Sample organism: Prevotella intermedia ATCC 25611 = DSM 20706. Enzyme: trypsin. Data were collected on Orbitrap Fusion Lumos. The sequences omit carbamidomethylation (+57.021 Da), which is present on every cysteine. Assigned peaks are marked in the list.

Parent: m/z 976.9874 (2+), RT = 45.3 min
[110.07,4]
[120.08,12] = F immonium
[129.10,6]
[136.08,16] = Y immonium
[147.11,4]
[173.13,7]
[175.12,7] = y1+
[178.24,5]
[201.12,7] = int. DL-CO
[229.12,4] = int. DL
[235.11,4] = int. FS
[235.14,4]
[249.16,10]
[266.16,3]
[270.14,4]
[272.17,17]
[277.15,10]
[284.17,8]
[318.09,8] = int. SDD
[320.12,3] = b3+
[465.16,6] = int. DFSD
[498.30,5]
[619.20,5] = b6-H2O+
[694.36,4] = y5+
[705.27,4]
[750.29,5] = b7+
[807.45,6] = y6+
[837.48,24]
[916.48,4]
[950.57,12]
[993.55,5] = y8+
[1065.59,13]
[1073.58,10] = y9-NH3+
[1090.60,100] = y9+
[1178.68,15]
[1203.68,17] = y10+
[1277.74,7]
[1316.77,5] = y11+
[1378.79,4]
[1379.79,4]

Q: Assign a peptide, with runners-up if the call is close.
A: GDFSDDLLPSVINNYKR, high

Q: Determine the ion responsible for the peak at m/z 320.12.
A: The signal at m/z 320.12 corresponds to b3+, namely the first 3 residues (GDF), charge 1+.